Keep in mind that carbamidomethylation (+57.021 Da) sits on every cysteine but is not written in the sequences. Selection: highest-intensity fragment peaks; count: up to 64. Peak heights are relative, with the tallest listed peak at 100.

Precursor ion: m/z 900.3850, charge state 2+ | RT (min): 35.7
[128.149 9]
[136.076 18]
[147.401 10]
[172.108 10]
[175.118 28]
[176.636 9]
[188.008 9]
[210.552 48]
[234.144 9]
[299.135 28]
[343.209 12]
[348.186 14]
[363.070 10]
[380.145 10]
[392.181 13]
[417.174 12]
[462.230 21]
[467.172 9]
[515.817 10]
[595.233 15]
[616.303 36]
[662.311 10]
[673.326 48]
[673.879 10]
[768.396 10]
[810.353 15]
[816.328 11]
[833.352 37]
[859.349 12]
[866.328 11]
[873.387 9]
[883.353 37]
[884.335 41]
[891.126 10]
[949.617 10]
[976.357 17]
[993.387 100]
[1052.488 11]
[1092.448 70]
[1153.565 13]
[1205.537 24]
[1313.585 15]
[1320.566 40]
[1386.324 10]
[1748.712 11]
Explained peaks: {"234.14": "y2", "348.19": "y4", "462.23": "y5", "616.30": "y7", "673.33": "y8", "833.35": "y9", "417.17": "y9++", "993.39": "y10", "1092.45": "y11", "1205.54": "y12", "1320.57": "y13", "595.23": "b6", "816.33": "y9-NH3", "976.36": "y10-NH3", "299.14": "b4-H2O", "380.15": "internal-TYD", "392.18": "internal-YDL", "467.17": "internal-STYD", "136.08": "imm. Y"}
Possible identities:
* AGSTYDLVCCGPGNGGSK: 0.99
PTMs: only the fixed ones; Molecular formula: C72H114N22O28S2; Error: -3.3 ppm; Explained intensity: 58%; Backbone bonds with an ion: 10 of 17; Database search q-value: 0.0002; Protein match: Uncharacterized protein LOC116291402 (LOC116291402, A0A6P8HP75); Measured neutral mass: 1798.755 Da

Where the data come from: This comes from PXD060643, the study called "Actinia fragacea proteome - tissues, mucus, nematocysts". Sample: Actinia fragacea. Sample details: material: nematocysts; extract: SDT buffer protein extract, trypsin digest. Proteolysis was carried out with trypsin. Spectrometer: Q Exactive HF.